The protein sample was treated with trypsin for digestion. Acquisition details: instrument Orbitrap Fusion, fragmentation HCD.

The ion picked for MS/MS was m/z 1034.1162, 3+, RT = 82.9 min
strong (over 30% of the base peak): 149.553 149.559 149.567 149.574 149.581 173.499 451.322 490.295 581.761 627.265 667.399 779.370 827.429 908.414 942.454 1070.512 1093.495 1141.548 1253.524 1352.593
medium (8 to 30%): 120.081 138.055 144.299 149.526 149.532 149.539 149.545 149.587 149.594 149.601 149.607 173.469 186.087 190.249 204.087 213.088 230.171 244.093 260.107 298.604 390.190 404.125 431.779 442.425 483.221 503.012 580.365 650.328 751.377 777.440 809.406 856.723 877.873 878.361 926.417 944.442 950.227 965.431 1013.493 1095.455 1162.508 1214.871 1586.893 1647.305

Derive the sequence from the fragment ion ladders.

The precursor, m/z 1034.1162 with charge state 3+, has neutral mass 3099.327 Da.

Starting from water plus a proton (19.018), the y series reads from the C-terminus:
y1 451.322: +432.304 = K(+304.21)
y2 580.365: +129.043 = E
y3 667.399: +87.034 = S
y4 827.429: +160.030 = C(+57.02)
y5 942.454: +115.025 = D
y6 1013.493: +71.039 = A
y7 1070.512: +57.019 = G
y8 1141.548: +71.036 = A
Between the last y ion and the whole peptide (MH+): 1958.79 = an unread stretch

b ladder from the N-terminus, baseline proton = 1.007:
b2 490.295: +489.288 = possibly A + N, or G + Q, after taking off the terminal +304.21
b3 650.328: +160.033 = C(+57.02)
b4 779.370: +129.042 = E
b5 908.414: +129.044 = E
b6 965.431: +57.017 = G
b7 1093.495: +128.064 = Q
b8 1253.524: +160.029 = C(+57.02)
b9 1352.593: +99.069 = V

The complement of y 1141.548 lies 607.20 from b 1352.593: an unread stretch

What the steps support is [489.288]C[+57.0215]EEGQC[+57.0215]V[607.20]AGADC[+57.0215]SEK[+304.2071]; they leave the rest open.

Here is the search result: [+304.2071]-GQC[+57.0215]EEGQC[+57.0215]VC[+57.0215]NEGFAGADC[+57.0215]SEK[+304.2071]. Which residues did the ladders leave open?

489.288 Da is [+304.2071]-GQ, whose residues add up to 489.287.
607.20 Da is C[+57.0215]NEGF, whose residues add up to 607.206.
The peptide's calculated mass is 3099.329 Da.

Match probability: 99%
Labelled peaks: 120.081: Imm-F, 186.087: int. GQ, 244.093: int. NE, 260.107: int. C[+57.0215]V, 404.125: int. C[+57.0215]NE, 451.322: y1, 490.295: b2, 580.365: y2, 650.328: b3, 667.399: y3, 751.377: a4, 779.370: b4, 827.429: y4, 908.414: b5, 942.454: y5, 965.431: b6, 1013.493: y6, 1070.512: y7, 1093.495: b7, 1141.548: y8, 1253.524: b8, 1352.593: b9